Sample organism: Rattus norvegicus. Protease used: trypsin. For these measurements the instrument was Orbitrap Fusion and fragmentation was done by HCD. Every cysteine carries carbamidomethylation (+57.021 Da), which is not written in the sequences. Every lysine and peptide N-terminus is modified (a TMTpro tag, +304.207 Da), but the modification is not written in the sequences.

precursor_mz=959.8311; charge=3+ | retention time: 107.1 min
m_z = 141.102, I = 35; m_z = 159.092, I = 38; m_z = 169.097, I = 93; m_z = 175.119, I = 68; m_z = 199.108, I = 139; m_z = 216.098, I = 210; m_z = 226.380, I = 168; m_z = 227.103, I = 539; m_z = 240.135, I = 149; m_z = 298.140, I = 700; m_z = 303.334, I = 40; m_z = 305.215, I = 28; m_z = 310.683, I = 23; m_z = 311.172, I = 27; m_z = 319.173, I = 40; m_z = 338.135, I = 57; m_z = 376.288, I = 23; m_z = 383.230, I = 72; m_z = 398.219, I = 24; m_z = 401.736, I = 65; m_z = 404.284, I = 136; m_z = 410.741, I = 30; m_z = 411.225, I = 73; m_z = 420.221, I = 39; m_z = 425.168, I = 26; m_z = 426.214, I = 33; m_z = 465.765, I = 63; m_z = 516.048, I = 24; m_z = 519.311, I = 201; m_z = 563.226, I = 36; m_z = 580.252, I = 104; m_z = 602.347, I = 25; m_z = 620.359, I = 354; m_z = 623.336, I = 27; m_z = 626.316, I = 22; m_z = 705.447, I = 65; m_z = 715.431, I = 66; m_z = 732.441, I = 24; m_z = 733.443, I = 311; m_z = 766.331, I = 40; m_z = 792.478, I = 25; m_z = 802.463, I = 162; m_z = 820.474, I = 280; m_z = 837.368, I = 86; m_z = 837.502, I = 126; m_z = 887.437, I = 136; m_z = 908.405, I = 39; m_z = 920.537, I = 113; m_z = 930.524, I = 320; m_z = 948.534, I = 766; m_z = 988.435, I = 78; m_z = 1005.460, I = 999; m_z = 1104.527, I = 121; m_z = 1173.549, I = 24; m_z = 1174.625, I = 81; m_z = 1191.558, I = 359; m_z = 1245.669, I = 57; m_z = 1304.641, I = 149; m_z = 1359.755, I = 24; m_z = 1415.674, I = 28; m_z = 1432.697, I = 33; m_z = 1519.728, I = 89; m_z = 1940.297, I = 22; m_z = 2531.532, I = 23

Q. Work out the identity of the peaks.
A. 175.12 y1+, 319.17 y3+, 420.22 y4+, 580.25 y5+, 766.33 y6+, 837.37 y7+, 908.41 y8+, 1005.46 y9+, 1104.53 y10+, 1191.56 y11+, 1304.64 y12+, 1432.70 y13+, 1519.73 y14+, 404.28 b1+, 519.31 b2+, 620.36 b3+, 733.44 b4+, 820.47 b5+, 948.53 b6+, 1174.63 b8+, 1245.67 b9+, 563.23 y5-NH3+, 988.44 y9-NH3+, 1173.55 y11-H2O+, 1415.67 y13-NH3+, 602.35 b3-H2O+, 715.43 b4-H2O+, 802.46 b5-H2O+, 930.52 b6-H2O+, 376.29 a1+, 705.45 a4+, 792.48 a5+, 920.54 a6+, 141.10 internal PA-CO, 169.10 internal PA, 199.11 internal PE-CO, 216.10 internal SQ, 227.10 internal PE, 240.14 internal PAA, 298.14 internal PEA, 411.23 internal PEAL, 426.21 internal PAAW, 626.32 internal PEALSQ, 159.09 imm(W), 305.22 whole tag

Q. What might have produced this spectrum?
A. VDTLSQPEALSQISVPAAWCTSGR
Confidence: very strong, 99%
Close rivals: none

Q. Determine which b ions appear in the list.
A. b1, b2, b3, b4, b5, b6, b8 and b9.

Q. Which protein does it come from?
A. N-terminal EF-hand calcium-binding protein 2 (Necab2, F1LQY6), residues 365 to 388.

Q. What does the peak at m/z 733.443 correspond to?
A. mz=733.443; ion=b4+; description=the first 4 residues (VDTL), charge 1+

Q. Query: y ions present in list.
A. y1, y3, y4, y5, y6, y7, y8, y9, y10, y11, y12, y13 and y14.